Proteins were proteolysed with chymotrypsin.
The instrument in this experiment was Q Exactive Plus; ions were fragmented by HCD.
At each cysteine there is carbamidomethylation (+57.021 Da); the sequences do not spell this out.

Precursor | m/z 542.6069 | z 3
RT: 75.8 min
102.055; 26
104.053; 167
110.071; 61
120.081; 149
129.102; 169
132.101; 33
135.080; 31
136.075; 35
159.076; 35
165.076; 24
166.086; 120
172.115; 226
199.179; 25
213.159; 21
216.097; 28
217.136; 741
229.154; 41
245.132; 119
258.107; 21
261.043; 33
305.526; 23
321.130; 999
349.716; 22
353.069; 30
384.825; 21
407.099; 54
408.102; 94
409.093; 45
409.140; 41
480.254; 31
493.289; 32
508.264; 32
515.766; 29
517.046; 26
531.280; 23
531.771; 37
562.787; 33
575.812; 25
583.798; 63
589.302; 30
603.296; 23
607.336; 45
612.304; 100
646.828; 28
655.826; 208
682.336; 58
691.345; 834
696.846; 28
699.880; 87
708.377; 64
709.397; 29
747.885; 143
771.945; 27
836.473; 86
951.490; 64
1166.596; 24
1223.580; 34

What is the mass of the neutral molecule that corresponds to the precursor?
The neutral mass is 1624.799 Da, from (m/z − 1.00728) × 3.

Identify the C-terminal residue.
Tryptophan (W).

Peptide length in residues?
14 residues.

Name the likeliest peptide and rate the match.
MIASGSQDKTVRFW
ID confidence: near certain

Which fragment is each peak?
- 691.345: y12++
- 217.136: a2
- 655.826: y11++
- 104.053: immonium M
- 120.081: immonium F
- 747.885: y13++
- 245.132: b2
- 612.304: y10++
- 836.473: y6
- 951.490: y7
- 708.377: y5
- 583.798: y9++
- 682.336: y12-H2O++
- 607.336: y4
- 531.771: y8-NH3++
- 159.076: AS internal
- 508.264: y3
- 216.097: SQ internal
- 646.828: y11-H2O++
- 1166.596: y9
- 531.280: y8-H2O++
- 603.296: y10-H2O++